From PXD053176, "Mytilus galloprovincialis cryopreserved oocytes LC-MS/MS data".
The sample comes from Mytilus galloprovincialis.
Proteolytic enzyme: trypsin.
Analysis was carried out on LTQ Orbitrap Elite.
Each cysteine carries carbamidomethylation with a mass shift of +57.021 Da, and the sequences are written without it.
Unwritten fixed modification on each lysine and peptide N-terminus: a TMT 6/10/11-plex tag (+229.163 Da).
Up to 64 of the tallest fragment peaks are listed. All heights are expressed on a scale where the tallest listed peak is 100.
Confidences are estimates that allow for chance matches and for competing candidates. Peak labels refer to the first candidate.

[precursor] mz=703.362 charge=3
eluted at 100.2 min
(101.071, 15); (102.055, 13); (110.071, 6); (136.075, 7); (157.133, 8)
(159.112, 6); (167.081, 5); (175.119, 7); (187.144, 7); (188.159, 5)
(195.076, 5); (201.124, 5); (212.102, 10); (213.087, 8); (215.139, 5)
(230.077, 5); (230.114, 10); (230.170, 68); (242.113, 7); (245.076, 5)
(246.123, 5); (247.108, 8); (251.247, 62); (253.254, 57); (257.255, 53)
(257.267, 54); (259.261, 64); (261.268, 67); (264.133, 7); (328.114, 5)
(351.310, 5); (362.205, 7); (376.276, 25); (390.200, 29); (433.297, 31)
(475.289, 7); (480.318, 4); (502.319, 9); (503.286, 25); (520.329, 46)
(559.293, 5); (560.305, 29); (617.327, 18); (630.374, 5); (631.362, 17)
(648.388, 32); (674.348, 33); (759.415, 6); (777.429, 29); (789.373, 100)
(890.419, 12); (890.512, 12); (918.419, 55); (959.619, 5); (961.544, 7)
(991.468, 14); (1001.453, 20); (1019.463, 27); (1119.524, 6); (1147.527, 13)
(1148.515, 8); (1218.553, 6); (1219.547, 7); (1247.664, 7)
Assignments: 789.37 -> b6; 230.17 -> cleaved tag; 918.42 -> b7; 520.33 -> y3; 674.35 -> b5; 648.39 -> y4; 433.30 -> y2; 390.20 -> b1; 777.43 -> y5; 560.31 -> b3; 1019.46 -> b8; 376.28 -> y1; 503.29 -> b2; 1001.45 -> b8-H2O; 617.33 -> b4; 631.36 -> y4-NH3; 101.07 -> imm(Q); 991.47 -> a8; 1147.53 -> b9; 102.06 -> imm(E); 890.51 -> y6; 890.42 -> a7; 230.11 -> internal-TQ; 212.10 -> internal-TQ-H2O; 502.32 -> y3-H2O; 961.54 -> y7; 475.29 -> a2; 362.21 -> a1; 1219.55 -> b10 M+1; 1119.52 -> a9; 1218.55 -> b10; 759.42 -> y5-H2O; 630.37 -> y4-H2O; 245.08 -> internal-DE; 230.08 -> internal-GGD
Peptide: CIGGGDETQALEQSGK
Probability: 0.99
PTMs: only the fixed ones | Elemental formula: C81[13C]8H148N22[15N]2O32S | Theoretical neutral mass: 2107.0621 Da | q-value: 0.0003 | Source protein: Glutaredoxin 3 (MGAL_10B007503, A0A8B6F9G8) | Protein's organism: Mytilus galloprovincialis | Precursor neutral mass: 2107.064 Da